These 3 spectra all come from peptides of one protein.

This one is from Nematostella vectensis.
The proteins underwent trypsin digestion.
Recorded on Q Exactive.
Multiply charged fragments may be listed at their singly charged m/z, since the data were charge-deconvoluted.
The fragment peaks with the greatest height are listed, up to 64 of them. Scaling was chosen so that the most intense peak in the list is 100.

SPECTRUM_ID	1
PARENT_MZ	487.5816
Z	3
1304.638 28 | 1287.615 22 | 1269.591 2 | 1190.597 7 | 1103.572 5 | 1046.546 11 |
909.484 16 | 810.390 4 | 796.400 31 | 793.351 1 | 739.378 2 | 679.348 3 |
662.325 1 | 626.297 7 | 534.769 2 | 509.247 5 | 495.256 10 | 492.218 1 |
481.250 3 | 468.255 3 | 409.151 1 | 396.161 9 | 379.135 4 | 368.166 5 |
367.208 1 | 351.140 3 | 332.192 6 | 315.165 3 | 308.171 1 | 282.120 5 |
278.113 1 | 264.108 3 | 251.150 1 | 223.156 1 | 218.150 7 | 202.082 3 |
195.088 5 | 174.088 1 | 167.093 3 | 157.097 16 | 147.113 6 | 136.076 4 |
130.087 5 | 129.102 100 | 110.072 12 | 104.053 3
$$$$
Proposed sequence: GVNSGHLGLMYNAK (confidence 99%)
Marked peaks:
147.113 y1 +K
218.150 y2 +A
332.192 y3 +N
495.256 y4 +Y
626.297 y5 +M
739.378 y6 +L
796.400 y7 +G
909.484 y8 +L
1046.546 y9 +H
1103.572 y10 +G
1190.597 y11 +S
1304.638 y12 +N
157.097 b2 +GV
130.087 y1-NH3
315.165 y3-NH3
1287.615 y12-NH3
129.102 a2
167.093 internal GH-CO
174.088 internal NS-CO
195.088 internal GH
202.082 internal NS
223.156 internal HL-CO
251.150 internal HL
264.108 internal SGH-H2O
278.113 internal YN
282.120 internal SGH
308.171 internal GHL
396.161 internal NSGH
409.151 internal MYN
104.053 Imm-M
110.072 Imm-H
136.076 Imm-Y

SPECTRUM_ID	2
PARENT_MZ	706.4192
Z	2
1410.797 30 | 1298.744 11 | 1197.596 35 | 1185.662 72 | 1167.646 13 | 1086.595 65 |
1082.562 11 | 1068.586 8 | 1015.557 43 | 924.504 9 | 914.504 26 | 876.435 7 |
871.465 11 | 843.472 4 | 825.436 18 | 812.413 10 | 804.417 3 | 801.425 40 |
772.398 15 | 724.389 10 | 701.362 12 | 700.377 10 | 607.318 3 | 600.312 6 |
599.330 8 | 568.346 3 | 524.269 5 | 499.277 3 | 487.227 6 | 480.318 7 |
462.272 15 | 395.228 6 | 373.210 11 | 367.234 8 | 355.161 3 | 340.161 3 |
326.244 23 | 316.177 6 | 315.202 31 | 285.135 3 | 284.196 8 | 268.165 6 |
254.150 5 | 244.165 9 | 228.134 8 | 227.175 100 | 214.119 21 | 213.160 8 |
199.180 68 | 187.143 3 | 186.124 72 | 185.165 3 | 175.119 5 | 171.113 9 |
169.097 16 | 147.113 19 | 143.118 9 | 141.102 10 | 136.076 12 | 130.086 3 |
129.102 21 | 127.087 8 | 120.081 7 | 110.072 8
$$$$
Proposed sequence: ILVATITTHFPAK (confidence 99%)
Marked peaks:
147.113 y1 +K
315.202 y3 +PA
462.272 y4 +F
599.330 y5 +H
700.377 y6 +T
801.425 y7 +T
914.504 y8 +I
1015.557 y9 +T
1086.595 y10 +A
1185.662 y11 +V
1298.744 y12 +L
227.175 b2 +IL
326.244 b3 +V
129.102 y1-H2O
130.086 y1-NH3
499.277 y9-H2O(2+)
1068.586 y10-H2O
1167.646 y11-H2O
480.318 b5-H2O
199.180 a2
141.102 internal PA-CO
143.118 internal VA-CO
169.097 internal PA
171.113 internal VA
185.165 internal LV-CO
213.160 internal LV
284.196 internal LVA
285.135 internal HF
340.161 internal TTH
487.227 internal TTHF
110.072 Imm-H
120.081 Imm-F

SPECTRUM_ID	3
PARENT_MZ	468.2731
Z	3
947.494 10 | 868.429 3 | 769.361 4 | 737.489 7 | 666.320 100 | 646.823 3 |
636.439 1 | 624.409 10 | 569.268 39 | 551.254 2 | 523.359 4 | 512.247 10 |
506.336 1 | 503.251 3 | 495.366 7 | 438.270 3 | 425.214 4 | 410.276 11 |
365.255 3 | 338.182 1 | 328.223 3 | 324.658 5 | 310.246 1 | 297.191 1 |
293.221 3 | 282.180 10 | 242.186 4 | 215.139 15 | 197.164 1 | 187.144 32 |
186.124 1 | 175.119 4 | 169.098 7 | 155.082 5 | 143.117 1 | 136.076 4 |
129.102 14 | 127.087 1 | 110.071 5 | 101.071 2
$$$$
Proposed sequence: TLLKPALPGSSYR (confidence 99%)
Marked peaks:
175.119 y1 +R
338.182 y2 +Y
425.214 y3 +S
512.247 y4 +S
569.268 y5 +G
666.320 y6 +P
947.494 y9 +PAL
215.139 b2 +TL
328.223 b3 +L
624.409 b6 +KPA
737.489 b7 +L
551.254 y5-H2O
324.658 y6-H2O(2+)
187.144 a2
127.087 internal PG-CO
155.082 internal PG
169.098 internal PA
242.186 internal LK
282.180 internal PAL
297.191 internal KPA
410.276 internal LKPA
136.076 Imm-Y

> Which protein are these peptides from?
3-keto-disaccharide hydrolase domain-containing protein (NEMVEDRAFT_v1g246689, A7SQ30).

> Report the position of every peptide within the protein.
TLLKPALPGSSYR (241-253), ILVATITTHFPAK (347-359), GVNSGHLGLMYNAK (447-460).

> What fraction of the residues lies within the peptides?
5% of the protein: 40 of 748 residues.